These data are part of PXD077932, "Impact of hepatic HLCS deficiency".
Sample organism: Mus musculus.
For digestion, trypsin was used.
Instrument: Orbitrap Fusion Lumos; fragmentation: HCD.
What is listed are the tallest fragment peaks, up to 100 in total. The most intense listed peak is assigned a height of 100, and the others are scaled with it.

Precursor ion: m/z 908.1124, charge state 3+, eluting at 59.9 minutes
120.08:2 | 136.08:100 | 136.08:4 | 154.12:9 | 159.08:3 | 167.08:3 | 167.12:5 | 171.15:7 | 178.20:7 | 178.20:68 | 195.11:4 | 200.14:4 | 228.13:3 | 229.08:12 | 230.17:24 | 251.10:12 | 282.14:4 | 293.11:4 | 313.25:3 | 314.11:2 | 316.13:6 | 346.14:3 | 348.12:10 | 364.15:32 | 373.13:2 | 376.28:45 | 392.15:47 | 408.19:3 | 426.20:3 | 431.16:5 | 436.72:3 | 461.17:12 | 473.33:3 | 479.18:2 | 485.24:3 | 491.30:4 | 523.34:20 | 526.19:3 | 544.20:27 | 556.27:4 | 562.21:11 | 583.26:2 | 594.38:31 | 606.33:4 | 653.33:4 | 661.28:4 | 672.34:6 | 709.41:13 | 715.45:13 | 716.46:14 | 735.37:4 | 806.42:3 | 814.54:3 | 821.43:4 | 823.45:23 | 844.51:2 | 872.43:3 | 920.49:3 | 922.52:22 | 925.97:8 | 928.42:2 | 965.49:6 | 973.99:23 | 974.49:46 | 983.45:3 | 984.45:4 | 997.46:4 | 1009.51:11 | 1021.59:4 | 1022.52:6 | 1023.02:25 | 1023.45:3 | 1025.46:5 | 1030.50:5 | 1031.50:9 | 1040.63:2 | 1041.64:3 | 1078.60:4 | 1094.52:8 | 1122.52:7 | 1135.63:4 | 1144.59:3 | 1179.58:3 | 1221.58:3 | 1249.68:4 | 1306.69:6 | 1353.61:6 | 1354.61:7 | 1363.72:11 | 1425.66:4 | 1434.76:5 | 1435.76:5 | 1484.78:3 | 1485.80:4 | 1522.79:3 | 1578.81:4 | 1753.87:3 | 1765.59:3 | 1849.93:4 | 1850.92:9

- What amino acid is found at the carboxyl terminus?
  Lysine (K).

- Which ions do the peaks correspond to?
  376.28 is y1 +K(+229.16); 523.34 is y2 +F; 594.38 is y3 +A; 709.41 is y4 +D; 823.45 is y5 +N; 922.52 is y6 +V; 1021.59 is y7 +V; 1078.60 is y8 +G; 1135.63 is y9 +G; 1249.68 is y11 +GG; 1306.69 is y12 +G; 1363.72 is y13 +G; 1434.76 is y14 +A; 1578.81 is y16 +GS; 1849.93 is y19 +PSS; 973.99 is y20 2+ +P; 1022.52 is y21 2+ +P; 229.08 is b2 +(+42.01)-AD; 392.15 is b3 +Y; 479.18 is b4 +S; 806.42 is y5-NH3; 965.49 is y20-NH3 2+; 461.17 is b4-H2O; 562.21 is b5-H2O; 661.28 is b6-H2O; 364.15 is a3; 159.08 is int. SA; 167.12 is int. PP-CO; 195.11 is int. PP; 251.10 is int. YS; 282.14 is int. PPS; 426.20 is int. PPSSG; 120.08 is immonium F; 136.08 is immonium Y; 230.17 is intact tag; 974.49 is y20 2+ 13C; 1435.76 is y14 13C

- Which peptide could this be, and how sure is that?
  (+42.01)-ADYSTVPPPSSGSAGGGGGGVVNDAFK(+229.16) (prob. 99%)

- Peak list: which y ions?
  y1, y2, y3, y4, y5, y6, y7, y8, y9, y11, y12, y13, y14, y16, y19, y20 and y21.

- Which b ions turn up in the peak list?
  b2, b3 and b4.

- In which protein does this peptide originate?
  Far upstream element-binding protein 1 (Fubp1, Q91WJ8), residues 2 to 28.

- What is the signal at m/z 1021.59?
  m/z 1021.59 = y7; the last 7 residues (VVNDAFK), charge 1+.